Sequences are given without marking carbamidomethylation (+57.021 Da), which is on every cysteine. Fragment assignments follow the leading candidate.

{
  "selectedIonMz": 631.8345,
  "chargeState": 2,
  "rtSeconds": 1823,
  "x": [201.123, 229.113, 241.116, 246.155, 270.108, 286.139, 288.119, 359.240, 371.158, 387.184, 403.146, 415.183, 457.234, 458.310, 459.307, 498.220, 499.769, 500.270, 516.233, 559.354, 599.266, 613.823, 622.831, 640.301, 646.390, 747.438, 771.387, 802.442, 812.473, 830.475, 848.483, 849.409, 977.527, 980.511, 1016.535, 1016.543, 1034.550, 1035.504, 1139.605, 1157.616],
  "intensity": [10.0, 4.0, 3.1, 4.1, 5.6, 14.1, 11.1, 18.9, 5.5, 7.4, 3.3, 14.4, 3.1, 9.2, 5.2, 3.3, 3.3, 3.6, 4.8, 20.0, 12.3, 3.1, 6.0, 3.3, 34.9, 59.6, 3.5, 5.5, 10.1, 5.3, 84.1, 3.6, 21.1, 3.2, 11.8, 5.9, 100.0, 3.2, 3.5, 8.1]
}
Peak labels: y2 246.155, y3 359.240, y4 458.310, y5 559.354, y6 646.390, y7 747.438, y8 848.483, y9 977.527, y10 1034.550, b3 286.139, b4 415.183, b5 516.233, y8-H2O 830.475, y10-H2O 1016.535, b5-H2O 498.220, b6-H2O 599.266, a2 201.123, precursor-H2O 2+ 622.831, int GET-H2O 270.108, int GET 288.119
Likeliest peptide: DIGETTSTVLAR
Confidence in the match: very strong, 99%
Mods: none | Chemical formula: C52H91N15O21 | Mass error: +2.4 ppm | Taxon: Caulobacter vibrioides

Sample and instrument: Source organism: Caulobacter vibrioides NA1000. Sample conditions: strain: NA1000; material: whole cells. Enzymatic digestion was performed using trypsin. Instrument for these spectra: timsTOF Pro.